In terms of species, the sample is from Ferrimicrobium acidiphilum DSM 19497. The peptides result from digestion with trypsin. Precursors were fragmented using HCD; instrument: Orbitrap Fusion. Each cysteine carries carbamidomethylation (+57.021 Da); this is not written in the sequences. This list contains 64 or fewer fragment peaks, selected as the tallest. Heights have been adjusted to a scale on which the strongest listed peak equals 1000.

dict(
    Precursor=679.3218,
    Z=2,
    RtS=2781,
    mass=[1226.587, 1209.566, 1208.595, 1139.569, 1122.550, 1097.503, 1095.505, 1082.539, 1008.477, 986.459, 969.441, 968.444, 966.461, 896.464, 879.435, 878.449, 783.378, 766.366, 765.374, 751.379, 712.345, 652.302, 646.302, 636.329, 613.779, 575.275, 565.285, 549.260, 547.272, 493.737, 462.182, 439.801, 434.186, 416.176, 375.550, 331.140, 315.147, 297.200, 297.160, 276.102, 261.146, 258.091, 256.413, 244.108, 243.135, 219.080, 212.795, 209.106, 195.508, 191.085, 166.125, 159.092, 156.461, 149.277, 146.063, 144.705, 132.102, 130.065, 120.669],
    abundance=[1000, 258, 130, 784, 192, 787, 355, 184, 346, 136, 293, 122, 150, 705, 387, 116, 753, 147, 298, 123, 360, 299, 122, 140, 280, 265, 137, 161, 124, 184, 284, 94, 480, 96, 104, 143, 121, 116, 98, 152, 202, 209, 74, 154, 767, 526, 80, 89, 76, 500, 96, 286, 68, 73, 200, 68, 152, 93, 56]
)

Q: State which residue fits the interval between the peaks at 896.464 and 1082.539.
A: The observed gap, 186.075, agrees with the residue mass of tryptophan (W), 186.079.

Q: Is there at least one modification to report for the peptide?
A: Nope.

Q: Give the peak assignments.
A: 132.102 -> y1 +L | 261.146 -> y2 +E | 712.345 -> y5 +HWQ | 783.378 -> y6 +A | 896.464 -> y7 +L | 1082.539 -> y8 +W | 1139.569 -> y9 +G | 1226.587 -> y10 +S | 219.080 -> b2 +MS | 276.102 -> b3 +G | 462.182 -> b4 +W | 646.302 -> b6 +LA | 969.441 -> b8 +HW | 1097.503 -> b9 +Q | 549.260 -> b9++ | 613.779 -> b10++ +E | 243.135 -> y2-H2O | 765.374 -> y6-H2O | 878.449 -> y7-H2O | 879.435 -> y7-NH3 | 1122.550 -> y9-NH3 | 1208.595 -> y10-H2O | 1209.566 -> y10-NH3 | 258.091 -> b3-H2O | 191.085 -> a2 | 434.186 -> a4 | 209.106 -> internal-AH | 244.108 -> internal-GW | 315.147 -> internal-WQ | 331.140 -> internal-SGW | 159.092 -> immonium W

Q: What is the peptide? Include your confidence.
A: MSGWLAHWQEL (prob. 99%)

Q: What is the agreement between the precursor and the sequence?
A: The calculated m/z is 679.3215, so the error is +0.4 ppm.